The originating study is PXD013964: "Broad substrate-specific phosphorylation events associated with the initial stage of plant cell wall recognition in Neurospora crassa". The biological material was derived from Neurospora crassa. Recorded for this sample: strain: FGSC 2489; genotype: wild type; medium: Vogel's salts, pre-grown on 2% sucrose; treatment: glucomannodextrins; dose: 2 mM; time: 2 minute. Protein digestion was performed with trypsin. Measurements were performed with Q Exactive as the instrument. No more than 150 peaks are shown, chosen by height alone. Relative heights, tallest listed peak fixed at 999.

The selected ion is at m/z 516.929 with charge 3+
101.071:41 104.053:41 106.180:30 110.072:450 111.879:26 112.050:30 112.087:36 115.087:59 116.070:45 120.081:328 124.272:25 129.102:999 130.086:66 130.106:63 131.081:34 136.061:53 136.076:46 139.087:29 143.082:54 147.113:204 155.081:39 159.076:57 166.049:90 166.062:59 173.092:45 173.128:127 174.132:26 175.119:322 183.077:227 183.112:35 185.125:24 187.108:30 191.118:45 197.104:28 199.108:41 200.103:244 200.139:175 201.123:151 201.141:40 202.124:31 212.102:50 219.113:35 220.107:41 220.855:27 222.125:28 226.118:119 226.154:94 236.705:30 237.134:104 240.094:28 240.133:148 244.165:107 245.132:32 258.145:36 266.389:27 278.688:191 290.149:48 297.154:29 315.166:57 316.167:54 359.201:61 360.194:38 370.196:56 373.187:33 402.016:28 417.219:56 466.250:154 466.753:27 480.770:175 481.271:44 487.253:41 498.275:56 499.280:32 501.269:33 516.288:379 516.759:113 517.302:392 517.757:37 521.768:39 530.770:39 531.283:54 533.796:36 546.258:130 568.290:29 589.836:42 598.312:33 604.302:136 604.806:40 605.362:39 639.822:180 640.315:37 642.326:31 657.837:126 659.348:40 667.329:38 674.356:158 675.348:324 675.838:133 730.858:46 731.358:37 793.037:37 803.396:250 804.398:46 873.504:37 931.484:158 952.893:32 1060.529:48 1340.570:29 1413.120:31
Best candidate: AQAAFEKEKENQR
How sure: 99%
Modified residues: none; Calculated monoisotopic mass: 1547.7692 Da; Intensity explained: 31%; Protein match: Cytochrome oxidase c assembly-domain-containing protein (NCU05551, Q7S712); Residues: 273-285; Observed mass: 1547.765 Da; Stretches of unproven order: A1-Q2, N11-Q12
Annotation: {"120.081": "imm F", "675.348": "y11²⁺", "175.119": "y1", "803.396": "y6", "200.103": "b2", "183.077": "b2-NH3", "639.822": "y10²⁺", "674.356": "y5", "931.484": "y7", "466.250": "y7²⁺", "604.302": "y9²⁺", "546.258": "y4", "417.219": "y3", "290.149": "internal AAF", "1060.529": "y8", "730.858": "y12-NH3²⁺", "804.398": "y6 M+1", "101.071": "imm Q", "604.806": "y9²⁺ M+1", "521.768": "y8-H2O²⁺", "530.770": "y8²⁺", "731.358": "y12-NH3²⁺ M+1", "112.087": "imm R-NH3", "466.753": "y7²⁺ M+1"}